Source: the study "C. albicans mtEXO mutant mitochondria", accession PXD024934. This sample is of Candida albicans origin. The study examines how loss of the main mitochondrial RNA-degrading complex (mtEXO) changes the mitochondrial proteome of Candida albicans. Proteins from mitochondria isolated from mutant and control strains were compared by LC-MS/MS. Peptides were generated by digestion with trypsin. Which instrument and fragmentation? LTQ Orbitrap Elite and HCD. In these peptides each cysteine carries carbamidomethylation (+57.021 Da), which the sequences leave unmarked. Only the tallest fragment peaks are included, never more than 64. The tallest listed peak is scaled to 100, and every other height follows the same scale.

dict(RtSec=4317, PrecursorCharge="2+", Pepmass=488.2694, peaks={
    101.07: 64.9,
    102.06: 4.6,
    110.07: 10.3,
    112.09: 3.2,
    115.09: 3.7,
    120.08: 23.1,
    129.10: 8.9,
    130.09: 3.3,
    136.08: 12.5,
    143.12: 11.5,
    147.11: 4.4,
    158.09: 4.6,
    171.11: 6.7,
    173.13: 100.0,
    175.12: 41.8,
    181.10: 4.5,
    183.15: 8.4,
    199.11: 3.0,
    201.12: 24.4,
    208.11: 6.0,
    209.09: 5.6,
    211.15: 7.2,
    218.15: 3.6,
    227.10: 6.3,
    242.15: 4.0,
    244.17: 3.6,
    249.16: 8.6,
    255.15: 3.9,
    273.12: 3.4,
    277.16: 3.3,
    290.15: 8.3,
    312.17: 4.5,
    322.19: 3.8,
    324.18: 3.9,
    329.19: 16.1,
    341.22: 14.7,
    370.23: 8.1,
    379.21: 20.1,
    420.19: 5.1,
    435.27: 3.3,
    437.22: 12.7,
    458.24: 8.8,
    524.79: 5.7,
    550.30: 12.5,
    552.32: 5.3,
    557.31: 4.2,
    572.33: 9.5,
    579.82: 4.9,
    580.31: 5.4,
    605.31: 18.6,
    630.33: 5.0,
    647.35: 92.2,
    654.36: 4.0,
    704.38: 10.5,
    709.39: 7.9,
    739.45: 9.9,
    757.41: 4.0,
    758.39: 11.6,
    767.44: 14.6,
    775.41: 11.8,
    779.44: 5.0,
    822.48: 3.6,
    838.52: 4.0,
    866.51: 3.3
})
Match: SLQPLFDR (prob. 0.99)
Mods: none | Error: +5.9 ppm | Share of listed intensity explained: 62% | Cleavages seen: 6 of 7 | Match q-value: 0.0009 | Observed mass: 974.524 Da | Residues whose order the peaks leave open: S1-L2
Marked peaks:
  101.07 Q immonium
  112.09 R-NH3 immonium
  120.08 F immonium
  158.09 y1-NH3
  173.13 a2
  175.12 y1
  183.15 internal PL-CO
  201.12 b2
  211.15 internal PL
  242.15 internal LQ
  273.12 y2-NH3
  290.15 y2
  324.18 y5²⁺
  379.21 y6-H2O²⁺
  420.19 y3-NH3
  437.22 y3
  550.30 y4
  630.33 y5-NH3
  647.35 y5
  757.41 y6-H2O
  758.39 y6-NH3
  775.41 y6